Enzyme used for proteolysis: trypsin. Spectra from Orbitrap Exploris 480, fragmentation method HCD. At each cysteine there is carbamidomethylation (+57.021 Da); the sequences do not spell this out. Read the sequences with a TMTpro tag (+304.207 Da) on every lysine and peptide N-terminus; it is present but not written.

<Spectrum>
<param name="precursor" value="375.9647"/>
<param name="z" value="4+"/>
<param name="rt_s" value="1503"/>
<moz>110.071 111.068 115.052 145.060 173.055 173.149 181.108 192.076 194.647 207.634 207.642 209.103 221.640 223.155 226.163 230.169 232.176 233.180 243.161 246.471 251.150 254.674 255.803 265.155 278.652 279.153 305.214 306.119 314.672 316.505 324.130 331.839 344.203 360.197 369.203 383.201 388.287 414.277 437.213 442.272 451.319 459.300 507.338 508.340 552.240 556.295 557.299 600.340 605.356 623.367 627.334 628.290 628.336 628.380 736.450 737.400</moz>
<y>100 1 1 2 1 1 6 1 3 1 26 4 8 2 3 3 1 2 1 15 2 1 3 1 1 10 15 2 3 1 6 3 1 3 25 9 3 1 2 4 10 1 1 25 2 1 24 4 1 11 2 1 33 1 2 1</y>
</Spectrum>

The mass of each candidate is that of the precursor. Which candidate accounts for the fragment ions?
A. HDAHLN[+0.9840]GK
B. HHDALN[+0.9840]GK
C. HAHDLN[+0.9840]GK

A fits best.

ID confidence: almost certain
Annotation: 451.319 [y1] | 226.163 [y1++] | 508.340 [y2] | 254.674 [y2++] | 623.367 [y3] | 736.450 [y4] | 442.272 [b1] | 221.640 [b1++] | 557.299 [b2] | 279.153 [b2++] | 628.336 [b3] | 314.672 [b3++] | 383.201 [b4++] | 255.803 [b4+++] | 331.839 [b6+++] | 605.356 [y3-H2O] | 414.277 [a1] | 600.340 [a3] | 145.060 [internal N[+0.9840]G-CO] | 173.055 [internal N[+0.9840]G] | 181.108 [internal AH-CO] | 209.103 [internal AH] | 223.155 [internal HL-CO] | 251.150 [internal HL] | 324.130 [internal DAH] | 437.213 [internal DAHL] | 110.071 [immonium H] | 305.214 [cleaved tag]